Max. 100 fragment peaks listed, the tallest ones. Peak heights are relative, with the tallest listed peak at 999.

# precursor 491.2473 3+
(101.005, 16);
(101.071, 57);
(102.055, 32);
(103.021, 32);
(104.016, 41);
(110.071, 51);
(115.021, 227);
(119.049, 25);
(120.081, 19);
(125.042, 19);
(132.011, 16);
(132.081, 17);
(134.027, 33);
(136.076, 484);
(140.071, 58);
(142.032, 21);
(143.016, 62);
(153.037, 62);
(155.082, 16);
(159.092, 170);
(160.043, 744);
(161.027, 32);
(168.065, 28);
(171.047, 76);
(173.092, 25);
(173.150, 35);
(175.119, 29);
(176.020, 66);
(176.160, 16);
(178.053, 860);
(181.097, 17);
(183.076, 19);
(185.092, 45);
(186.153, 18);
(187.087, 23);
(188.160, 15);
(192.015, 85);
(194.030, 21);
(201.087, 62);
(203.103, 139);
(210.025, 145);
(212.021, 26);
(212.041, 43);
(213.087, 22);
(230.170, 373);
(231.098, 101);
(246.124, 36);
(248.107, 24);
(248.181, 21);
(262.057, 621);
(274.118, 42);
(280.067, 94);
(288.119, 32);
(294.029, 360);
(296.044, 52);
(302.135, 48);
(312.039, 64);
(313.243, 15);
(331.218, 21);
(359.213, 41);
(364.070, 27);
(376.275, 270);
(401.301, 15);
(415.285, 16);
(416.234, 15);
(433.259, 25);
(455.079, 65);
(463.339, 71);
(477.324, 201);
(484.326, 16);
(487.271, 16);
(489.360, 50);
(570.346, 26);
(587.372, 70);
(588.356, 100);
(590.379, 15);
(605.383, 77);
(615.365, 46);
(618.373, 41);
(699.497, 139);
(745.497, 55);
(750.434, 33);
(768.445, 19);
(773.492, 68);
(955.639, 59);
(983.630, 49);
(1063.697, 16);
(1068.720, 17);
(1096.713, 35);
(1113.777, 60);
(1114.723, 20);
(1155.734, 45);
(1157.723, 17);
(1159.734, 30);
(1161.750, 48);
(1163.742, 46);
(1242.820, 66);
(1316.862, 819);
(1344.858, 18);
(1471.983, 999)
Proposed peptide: TEAESWYQTK(tmt) (highly likely)
Mods: a TMT 6/10/11-plex tag on K10
Formula: C63[13C]4H99N14[15N]O22
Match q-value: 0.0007
Protein: Keratin, type II cytoskeletal 5 (KRT5, P13647)
Location: 355-364
Fragment ions:
  376.275 y1 +K(tmt)
  477.324 y2 +T
  605.383 y3 +Q
  768.445 y4 +Y
  231.098 b2 +TE
  302.135 b3 +A
  587.372 y3-18
  588.356 y3-17
  750.434 y4-18
  213.087 b2-18
  203.103 a2
  101.071 immonium Q
  102.055 immonium E
  136.076 immonium Y
  159.092 immonium W
  230.170 cleaved tag

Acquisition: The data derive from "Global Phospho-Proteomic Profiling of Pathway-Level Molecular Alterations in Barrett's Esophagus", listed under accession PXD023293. This sample is of Homo sapiens origin. Sample details: material: esophageal biopsy; multiplexed: Barrett's esophagus, paired adjacent normal and non-Barrett's control biopsies. Enzymatic digestion was performed using trypsin. MS/MS acquired on Q Exactive HF-X. Fragment peaks have been charge-reduced to 1+ wherever their charge could be determined.